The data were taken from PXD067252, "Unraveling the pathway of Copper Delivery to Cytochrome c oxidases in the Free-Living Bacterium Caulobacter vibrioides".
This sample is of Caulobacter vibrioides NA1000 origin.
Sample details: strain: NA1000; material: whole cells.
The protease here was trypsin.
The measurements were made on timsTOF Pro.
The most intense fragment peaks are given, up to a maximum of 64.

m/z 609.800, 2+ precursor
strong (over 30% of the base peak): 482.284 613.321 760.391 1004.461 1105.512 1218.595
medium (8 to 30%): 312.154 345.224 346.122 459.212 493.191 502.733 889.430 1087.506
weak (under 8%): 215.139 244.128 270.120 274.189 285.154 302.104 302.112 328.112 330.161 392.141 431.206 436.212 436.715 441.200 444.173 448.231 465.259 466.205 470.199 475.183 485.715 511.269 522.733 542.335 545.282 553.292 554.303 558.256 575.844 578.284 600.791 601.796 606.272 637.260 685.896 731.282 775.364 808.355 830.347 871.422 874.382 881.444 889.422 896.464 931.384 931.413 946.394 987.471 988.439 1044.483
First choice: ITDEFMHAVR
Reliability: confident, 99%
Share of listed intensity explained: 84%; Backbone bonds with an ion: 9 of 9; Protein's organism: Caulobacter vibrioides; Neutral mass: 1217.585 Da; Residues whose order the peaks leave open: none
Fragment assignments:
| m/z | ion |
|---|---|
| 215.139 | b2 |
| 274.189 | y2 |
| 312.154 | b3-H2O |
| 328.112 | internal TDE-H2O |
| 330.161 | b3 |
| 345.224 | y3 |
| 346.122 | internal TDE |
| 436.212 | y7-H2O++ |
| 436.715 | y7-NH3++ |
| 441.200 | b4-H2O |
| 459.212 | b4 |
| 465.259 | y4-NH3 |
| 482.284 | y4 |
| 493.191 | internal TDEF |
| 502.733 | y8++ |
| 578.284 | a5 |
| 600.791 | parent-H2O++ |
| 606.272 | b5 |
| 613.321 | y5 |
| 760.391 | y6 |
| 871.422 | y7-H2O |
| 874.382 | b7 |
| 889.430 | y7 |
| 1004.461 | y8 |
| 1044.483 | b9 |
| 1087.506 | y9-H2O |
| 1105.512 | y9 |
| 1218.595 | parent |